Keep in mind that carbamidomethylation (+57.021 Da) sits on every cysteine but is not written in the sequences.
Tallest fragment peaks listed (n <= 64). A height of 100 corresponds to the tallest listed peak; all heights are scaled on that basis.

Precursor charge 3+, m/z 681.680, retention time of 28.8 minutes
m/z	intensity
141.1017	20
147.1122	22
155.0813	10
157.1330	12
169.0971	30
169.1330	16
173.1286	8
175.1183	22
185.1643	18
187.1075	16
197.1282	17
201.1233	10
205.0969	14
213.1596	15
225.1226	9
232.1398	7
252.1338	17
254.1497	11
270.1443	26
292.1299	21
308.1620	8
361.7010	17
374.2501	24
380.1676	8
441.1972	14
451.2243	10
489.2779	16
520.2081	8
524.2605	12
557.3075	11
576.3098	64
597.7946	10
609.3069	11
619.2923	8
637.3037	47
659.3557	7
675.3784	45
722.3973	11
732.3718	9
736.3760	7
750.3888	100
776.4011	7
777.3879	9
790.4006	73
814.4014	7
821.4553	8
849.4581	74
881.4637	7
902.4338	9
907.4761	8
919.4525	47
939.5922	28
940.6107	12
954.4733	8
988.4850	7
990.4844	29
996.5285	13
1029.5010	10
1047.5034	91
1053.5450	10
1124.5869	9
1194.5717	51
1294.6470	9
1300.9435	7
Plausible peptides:
1. GGAGHGSLIVFGAEDVSDAKR | confident, 99%
Molecular formula: C87H139N27O30
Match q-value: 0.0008
Observed mass: 2042.018 Da
Fragment matches: 750.3888 = b9, 1047.5034 = y10, 849.4581 = b10, 790.4006 = y7, 576.3098 = y5, 1194.5717 = y11, 919.4525 = y8, 637.3037 = b8, 675.3784 = y6, 169.0971 = int(VS-H2O), 990.4844 = y9, 374.2501 = y3, 175.1183 = y1, 185.1643 = int(IV-CO), 187.1075 = int(VS), 489.2779 = y4, 213.1596 = int(IV), 205.0969 = int(FG), 996.5285 = b11, 524.2605 = y10++, 722.3973 = a9, 609.3069 = a8, 1053.5450 = b12, 1029.5010 = y10-H2O, 597.7946 = y11++, 201.1233 = int(SL), 451.2243 = y8-H2O++, 902.4338 = y8-NH3, 732.3718 = b9-H2O, 1124.5869 = b13, 380.1676 = b5, 619.2923 = b8-H2O, 173.1286 = int(SL-CO)

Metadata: The study's record names Anaerostipes caccae and Pseudoramibacter alactolyticus. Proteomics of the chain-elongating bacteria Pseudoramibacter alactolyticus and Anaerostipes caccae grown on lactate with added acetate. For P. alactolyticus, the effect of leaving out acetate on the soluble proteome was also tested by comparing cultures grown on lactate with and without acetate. Sample details: material: cells; time: mid-exponential phase. The protease used was trypsin. Precursors were fragmented using HCD; instrument: Q Exactive.